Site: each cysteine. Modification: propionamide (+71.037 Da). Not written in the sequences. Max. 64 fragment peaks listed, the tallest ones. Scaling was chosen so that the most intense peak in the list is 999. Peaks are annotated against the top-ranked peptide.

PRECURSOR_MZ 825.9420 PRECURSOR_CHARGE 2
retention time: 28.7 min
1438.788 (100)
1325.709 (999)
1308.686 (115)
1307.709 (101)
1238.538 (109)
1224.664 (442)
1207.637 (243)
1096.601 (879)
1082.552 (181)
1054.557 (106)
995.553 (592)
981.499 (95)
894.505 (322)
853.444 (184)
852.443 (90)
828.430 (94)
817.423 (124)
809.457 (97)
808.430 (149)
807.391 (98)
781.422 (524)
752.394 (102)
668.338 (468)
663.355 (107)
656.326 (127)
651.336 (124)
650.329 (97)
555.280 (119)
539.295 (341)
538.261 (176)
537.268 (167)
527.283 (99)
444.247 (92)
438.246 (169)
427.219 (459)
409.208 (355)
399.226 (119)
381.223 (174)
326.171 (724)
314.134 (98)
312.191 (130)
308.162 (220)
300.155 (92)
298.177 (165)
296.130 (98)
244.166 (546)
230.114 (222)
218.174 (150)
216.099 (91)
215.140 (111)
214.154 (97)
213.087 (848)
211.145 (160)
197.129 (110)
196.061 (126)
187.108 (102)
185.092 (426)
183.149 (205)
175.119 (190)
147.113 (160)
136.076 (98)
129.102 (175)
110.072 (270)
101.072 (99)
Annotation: Q immonium at 101.07, H immonium at 110.07, y1-H2O at 129.10, y1 at 147.11, int(PI-CO) at 183.15, a2 at 185.09, int(IT-H2O) at 197.13, int(PI) at 211.15, b2 at 213.09, int(IT) at 215.14, int(TQ) at 230.11, y2 at 244.17, a3 at 298.18, b3-H2O at 308.16, int(PIT) at 312.19, b3 at 326.17, y3 at 381.22, a4 at 399.23, b4-H2O at 409.21, b4 at 427.22, y4 at 438.25, int(ITQT) at 444.25, a5 at 527.28, b5-H2O at 537.27, y5 at 539.30, b5 at 555.28, y6-H2O at 650.33, b6 at 656.33, y12++ at 663.36, y6 at 668.34, y7 at 781.42, prec-NH3++ at 817.42, b8-H2O at 852.44, y8 at 894.51, y9 at 995.55, y10 at 1096.60, y11-NH3 at 1207.64, y11 at 1224.66, y12-NH3 at 1308.69, y12 at 1325.71, y13 at 1438.79
Putative IDs:
1. DPITQTTLIETGHPK (confidence 99%)
Molecular formula: C72H119N19O25
Measured neutral mass: 1649.869 Da

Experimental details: Enzymatic digestion was performed using trypsin. MS used: Q Exactive.